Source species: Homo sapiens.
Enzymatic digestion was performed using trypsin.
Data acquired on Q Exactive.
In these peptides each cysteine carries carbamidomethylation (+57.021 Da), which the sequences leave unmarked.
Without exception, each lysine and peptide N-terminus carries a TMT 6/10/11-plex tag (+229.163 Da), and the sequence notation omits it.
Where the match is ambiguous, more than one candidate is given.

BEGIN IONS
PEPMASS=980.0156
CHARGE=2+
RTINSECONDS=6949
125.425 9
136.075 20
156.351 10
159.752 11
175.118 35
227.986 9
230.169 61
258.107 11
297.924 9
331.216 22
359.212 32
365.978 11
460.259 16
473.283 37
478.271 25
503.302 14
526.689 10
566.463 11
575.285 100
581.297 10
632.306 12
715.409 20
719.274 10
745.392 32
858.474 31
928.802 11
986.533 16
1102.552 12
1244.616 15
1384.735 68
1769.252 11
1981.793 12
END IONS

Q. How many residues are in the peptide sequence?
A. A total of 15 residues.

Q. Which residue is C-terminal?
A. R, arginine.

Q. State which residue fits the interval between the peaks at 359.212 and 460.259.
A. Observed difference: 101.047. Matching residue: threonine (T). Residue mass: 101.048.

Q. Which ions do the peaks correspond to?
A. 175.118 y1, 473.283 y4, 715.409 y6, 1384.735 y12, 359.212 b1, 460.259 b2, 575.285 b3, 632.306 b4, 745.392 b5, 858.474 b6, 986.533 b7, 1244.616 b9, 331.216 a1, 258.107 internal QE, 230.169 cleaved tag

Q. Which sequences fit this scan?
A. ETN[+0.9840]GLLQEELEGLQR (firm, 99%)

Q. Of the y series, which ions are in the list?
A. y1, y4, y6 and y12.

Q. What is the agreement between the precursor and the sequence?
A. Expected m/z 980.0152; deviation +0.4 ppm.

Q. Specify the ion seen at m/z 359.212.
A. m/z 359.212 is b1: the first residue (E), charge 1+.

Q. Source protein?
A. Mitotic spindle assembly checkpoint protein MAD1 (MAD1L1, Q9Y6D9), residues 274 to 288.